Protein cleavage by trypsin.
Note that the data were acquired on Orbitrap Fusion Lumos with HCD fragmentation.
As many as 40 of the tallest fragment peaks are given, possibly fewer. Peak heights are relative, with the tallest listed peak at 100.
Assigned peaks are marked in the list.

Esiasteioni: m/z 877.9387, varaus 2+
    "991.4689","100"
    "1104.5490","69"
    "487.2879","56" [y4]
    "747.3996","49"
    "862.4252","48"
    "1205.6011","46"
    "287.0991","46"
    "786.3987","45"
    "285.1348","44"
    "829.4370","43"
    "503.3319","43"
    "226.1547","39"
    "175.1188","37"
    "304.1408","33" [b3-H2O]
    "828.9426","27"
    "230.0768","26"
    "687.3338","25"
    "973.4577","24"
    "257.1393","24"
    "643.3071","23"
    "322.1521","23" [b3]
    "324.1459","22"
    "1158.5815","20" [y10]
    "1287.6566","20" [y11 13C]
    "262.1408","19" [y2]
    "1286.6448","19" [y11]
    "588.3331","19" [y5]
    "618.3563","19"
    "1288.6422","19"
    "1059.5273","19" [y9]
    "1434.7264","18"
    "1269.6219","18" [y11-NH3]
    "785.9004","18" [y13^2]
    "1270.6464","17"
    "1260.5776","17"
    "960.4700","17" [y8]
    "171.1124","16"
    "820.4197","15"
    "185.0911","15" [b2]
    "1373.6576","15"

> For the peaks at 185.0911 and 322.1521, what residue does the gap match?
The spacing comes out at 137.0610. That corresponds to histidine (H), residue mass 137.0589.

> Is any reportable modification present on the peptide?
Modifications to report: none.

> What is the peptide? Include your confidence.
SPHFQVVNEETPKDK
ID confidence: almost certain, 99%

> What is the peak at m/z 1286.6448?
For m/z 1286.6448, the assignment is y11: the last 11 residues (QVVNEETPKDK), charge 1+.

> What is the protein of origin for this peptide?
Rab GTPase-activating protein 1 (Rabgap1, A2AWA9), residues 384 to 398.

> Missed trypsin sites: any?
1 left uncut: after K13.

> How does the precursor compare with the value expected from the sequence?
The calculated m/z equals 877.9390; accordingly, the error equals -0.4 ppm.